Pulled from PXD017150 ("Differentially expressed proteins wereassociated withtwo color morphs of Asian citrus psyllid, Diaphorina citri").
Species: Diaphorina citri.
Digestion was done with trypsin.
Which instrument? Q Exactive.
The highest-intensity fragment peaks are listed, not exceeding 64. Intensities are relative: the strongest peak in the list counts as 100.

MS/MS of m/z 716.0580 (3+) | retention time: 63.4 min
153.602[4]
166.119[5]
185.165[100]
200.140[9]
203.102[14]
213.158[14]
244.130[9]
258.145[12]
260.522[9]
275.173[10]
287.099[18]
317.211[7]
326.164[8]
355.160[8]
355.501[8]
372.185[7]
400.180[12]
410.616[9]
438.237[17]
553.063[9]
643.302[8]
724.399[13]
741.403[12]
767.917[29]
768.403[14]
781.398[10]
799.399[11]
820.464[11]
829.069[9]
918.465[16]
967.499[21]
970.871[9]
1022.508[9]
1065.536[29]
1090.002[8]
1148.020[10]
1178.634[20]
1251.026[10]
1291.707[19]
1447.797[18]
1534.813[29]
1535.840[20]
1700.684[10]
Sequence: VIGDNISGVILFHETLYQK - 99%
PTMs: none
Molecular formula: C99H156N24O29
Calculated monoisotopic mass: 2145.1470 Da
Error: +2.4 ppm
Intensity explained: 63%
Cleavages seen: 10 of 18
Neutral mass: 2145.152 Da
Residues the ladder does not order: V1-I2, G3-I6, G8-V9, E14-L16, Q18-K19
Annotation:
185.165	a2
213.158	b2
244.130	SGV internal
258.145	y2-NH3
275.173	y2
287.099	GDN internal
372.185	NISG internal
400.180	IGDN internal
438.237	y3
724.399	y12++
767.917	y13++
781.398	y6
918.465	y7
967.499	y17++
1065.536	y8
1178.634	y9
1291.707	y10
1447.797	y12
1534.813	y13